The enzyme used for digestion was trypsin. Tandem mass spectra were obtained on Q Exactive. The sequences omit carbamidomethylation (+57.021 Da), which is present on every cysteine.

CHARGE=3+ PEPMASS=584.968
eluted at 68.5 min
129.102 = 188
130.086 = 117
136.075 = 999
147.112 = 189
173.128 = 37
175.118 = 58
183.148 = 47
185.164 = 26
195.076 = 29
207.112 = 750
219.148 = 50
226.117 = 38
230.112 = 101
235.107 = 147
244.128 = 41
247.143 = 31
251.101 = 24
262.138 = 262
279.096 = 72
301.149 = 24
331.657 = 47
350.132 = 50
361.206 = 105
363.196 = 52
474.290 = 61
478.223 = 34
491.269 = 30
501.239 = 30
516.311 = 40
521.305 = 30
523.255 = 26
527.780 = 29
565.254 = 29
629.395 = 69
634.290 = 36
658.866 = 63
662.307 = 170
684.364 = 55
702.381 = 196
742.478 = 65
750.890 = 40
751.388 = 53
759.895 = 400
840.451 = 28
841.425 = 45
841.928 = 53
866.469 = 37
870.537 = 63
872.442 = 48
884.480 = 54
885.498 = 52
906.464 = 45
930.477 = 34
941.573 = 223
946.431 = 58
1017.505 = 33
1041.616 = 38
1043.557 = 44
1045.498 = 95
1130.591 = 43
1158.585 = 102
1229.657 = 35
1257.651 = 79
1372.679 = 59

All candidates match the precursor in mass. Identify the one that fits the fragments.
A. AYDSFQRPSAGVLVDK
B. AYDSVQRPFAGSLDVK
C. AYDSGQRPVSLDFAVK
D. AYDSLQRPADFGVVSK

Option A: AYDSFQRPSAGVLVDK. b and y ion matches: 12 for A, 9 for B, 7 for C and 8 for D.

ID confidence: almost certain
Identified fragments: 136.075 imm. Y | 207.112 a2 | 759.895 y14^2 | 262.138 y2 | 702.381 y13^2 | 147.112 y1 | 129.102 y1-H2O | 235.107 b2 | 130.086 y1-NH3 | 361.206 y3 | 279.096 int. YD | 658.866 y12^2 | 474.290 y4 | 751.388 y14-NH3^2 | 841.928 y15^2+i | 885.498 y9 | 350.132 b3 | 841.425 y15^2 | 244.128 y2-H2O | 750.890 y14-H2O^2 | 521.305 y10^2 | 251.101 int. YD-CO